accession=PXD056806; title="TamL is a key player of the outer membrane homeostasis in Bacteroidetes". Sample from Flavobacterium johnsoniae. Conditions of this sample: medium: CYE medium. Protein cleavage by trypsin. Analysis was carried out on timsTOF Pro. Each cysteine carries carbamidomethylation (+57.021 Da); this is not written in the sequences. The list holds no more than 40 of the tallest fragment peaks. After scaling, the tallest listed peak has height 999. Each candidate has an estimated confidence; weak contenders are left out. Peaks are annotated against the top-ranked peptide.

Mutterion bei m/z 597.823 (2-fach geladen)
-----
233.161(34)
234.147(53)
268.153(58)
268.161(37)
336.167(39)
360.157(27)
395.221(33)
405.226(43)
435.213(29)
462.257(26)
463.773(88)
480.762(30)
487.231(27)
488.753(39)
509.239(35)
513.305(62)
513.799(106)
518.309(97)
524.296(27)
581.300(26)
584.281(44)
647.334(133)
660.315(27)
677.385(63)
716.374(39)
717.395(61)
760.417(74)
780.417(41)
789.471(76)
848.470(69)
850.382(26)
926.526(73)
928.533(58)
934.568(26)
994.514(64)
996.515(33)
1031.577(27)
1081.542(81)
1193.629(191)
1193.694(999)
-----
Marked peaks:
234.147  y2 +SK
462.257  y4 +LD
647.334  y6 +NA
760.417  y7 +L
994.514  y9 +SF
1081.542  y10 +S
488.753  y9-H2O²⁺
716.374  b7-NH3
Best hit: LSSFLNALDSK - near certain
Molecular formula: C53H87N13O18
Bond coverage: 6 of 10
Species: Flavobacterium johnsoniae
Precursor neutral mass: 1193.631 Da